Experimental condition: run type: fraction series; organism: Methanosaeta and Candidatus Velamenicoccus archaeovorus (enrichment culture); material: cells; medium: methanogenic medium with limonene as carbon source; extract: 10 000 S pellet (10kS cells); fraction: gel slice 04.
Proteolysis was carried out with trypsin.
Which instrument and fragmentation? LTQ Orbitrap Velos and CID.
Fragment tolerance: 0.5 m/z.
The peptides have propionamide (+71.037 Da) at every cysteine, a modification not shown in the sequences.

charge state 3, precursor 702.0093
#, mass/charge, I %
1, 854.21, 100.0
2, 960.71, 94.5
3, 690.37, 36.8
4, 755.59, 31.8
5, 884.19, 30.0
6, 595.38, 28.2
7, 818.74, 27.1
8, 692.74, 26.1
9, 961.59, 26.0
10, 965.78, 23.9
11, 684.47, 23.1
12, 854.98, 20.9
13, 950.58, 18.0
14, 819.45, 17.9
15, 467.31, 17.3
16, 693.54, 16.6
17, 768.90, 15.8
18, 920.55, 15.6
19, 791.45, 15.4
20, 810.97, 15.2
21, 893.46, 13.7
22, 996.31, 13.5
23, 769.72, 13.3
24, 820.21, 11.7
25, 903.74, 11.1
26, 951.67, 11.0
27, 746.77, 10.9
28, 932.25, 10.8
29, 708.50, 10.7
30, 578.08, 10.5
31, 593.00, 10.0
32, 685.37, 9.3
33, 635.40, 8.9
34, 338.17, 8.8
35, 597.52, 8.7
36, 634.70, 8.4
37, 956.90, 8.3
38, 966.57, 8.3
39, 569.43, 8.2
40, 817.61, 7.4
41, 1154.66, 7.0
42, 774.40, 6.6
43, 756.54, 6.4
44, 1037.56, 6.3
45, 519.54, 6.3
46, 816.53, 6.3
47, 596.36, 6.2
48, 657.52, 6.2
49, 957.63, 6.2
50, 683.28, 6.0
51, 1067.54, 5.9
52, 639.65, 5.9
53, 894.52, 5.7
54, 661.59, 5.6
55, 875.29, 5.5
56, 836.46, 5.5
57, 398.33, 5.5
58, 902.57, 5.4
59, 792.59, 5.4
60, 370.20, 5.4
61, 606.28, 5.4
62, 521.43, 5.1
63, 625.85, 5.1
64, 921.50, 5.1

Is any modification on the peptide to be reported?
No, none to report.

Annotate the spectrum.
y_2	338.17
y_3	467.31
y_4	595.38
y_5	708.50
y_6	836.46
y_7	893.46
y_8	950.58
y_9	1037.56
y_9(2+)	519.54
y_10(2+)	593.00
y_11(2+)	657.52
b_6	635.40
b_8	791.45
b_9	920.55
b_10	1067.54
b_11	1154.66
b_11(2+)	578.08
b_12(2+)	606.28
b_15(2+)	755.59
b_17(2+)	884.19
b_18(2+)	965.78
b_8-NH3	774.40
b_9-H2O	902.57
b_12-H2O(2+)	597.52
b_13-H2O(2+)	625.85
b_16(2+) or y_6-NH3	819.45
y_4 isotope	596.36
b_8 isotope	792.59
y_7 isotope	894.52
b_9 isotope	921.50
y_8 isotope	951.67

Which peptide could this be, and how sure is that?
KGNTAYGVEFSGGQLQEYR
Match confidence: 99%

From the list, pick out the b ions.
b6, b8, b9, b10, b11, b12, b15, b17 and b18.

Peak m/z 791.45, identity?
m/z 791.45 represents b_8, namely the first 8 residues (KGNTAYGV), charge 1+.

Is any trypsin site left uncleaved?
Yes: after K1 (1 in all).